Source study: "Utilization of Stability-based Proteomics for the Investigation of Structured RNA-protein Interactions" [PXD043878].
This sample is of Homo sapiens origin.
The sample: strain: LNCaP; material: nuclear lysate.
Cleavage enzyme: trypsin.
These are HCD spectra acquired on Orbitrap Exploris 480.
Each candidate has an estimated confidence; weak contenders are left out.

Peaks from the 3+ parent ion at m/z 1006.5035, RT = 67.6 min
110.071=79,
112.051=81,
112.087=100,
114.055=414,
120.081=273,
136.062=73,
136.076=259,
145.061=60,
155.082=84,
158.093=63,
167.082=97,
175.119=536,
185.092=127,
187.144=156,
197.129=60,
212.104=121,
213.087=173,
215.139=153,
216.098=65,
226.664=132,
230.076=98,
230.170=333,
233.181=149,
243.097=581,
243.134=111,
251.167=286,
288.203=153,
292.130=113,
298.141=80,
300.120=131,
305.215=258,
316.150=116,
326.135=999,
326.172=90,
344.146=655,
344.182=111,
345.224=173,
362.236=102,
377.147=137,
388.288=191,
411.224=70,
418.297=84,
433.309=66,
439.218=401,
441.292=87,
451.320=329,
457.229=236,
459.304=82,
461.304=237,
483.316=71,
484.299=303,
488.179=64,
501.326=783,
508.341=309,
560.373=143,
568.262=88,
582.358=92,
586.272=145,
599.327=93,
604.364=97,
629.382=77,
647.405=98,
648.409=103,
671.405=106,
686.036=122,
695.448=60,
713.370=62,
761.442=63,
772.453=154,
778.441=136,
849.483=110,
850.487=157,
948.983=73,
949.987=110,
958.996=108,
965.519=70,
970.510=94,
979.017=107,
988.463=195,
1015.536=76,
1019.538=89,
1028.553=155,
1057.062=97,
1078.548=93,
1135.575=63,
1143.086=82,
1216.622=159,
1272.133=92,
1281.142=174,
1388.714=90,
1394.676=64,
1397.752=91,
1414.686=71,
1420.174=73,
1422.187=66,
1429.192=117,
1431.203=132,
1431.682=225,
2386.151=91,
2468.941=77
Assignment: (+42.01)-AETLEFNDVYQEVK(+304.21)GSMNDGRLR [0.99]
Mods: acetylation on the N-terminus and a TMTpro tag on K14; Formula: C123[13C]7H206N34[15N]2O44S; Monoisotopic mass: 3016.4885 Da; Error: +0.1 ppm; Intensity explained: 58%; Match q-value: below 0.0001; From protein: FACT complex subunit SSRP1 (SSRP1, Q08945); Position in protein: 2-24; Species: Homo sapiens; Residues the ladder does not order: N7-D8, Y10-D19, G20-R21
Peaks accounted for: 175.119 [y1 +R] | 288.203 [y2 +L] | 501.326 [y4 +GR] | 251.167 [y4^2] | 979.017 [y14^2] | 1028.553 [y15^2 +V] | 1143.086 [y17^2 +ND] | 1216.622 [y18^2 +F] | 1281.142 [y19^2 +E] | 114.055 [b1 +(+42.01)-A] | 243.097 [b2 +E] | 344.146 [b3 +T] | 457.229 [b4 +L] | 586.272 [b5 +E] | 1422.187 [b22^2] | 158.093 [y1-NH3] | 483.316 [y4-H2O] | 484.299 [y4-NH3] | 599.327 [y5-NH3] | 713.370 [y6-NH3] | 988.463 [y9-NH3] | 970.510 [y14-NH3^2] | 1019.538 [y15-H2O^2] | 1272.133 [y19-H2O^2] | 326.135 [b3-H2O] | 439.218 [b4-H2O] | 568.262 [b5-H2O] | 316.150 [a3] | 145.061 [internal GS] | 187.144 [internal TL-CO] | 197.129 [internal TL-H2O] | 215.139 [internal TL] | 230.076 [internal ND] | 243.134 [internal LE] | 292.130 [internal YQ] | 326.172 [internal ETL-H2O] | 344.182 [internal ETL] | 377.147 [internal FND] | 112.087 [imm R-NH3] | 120.081 [imm F] | 136.076 [imm Y] | 305.215 [cleaved tag]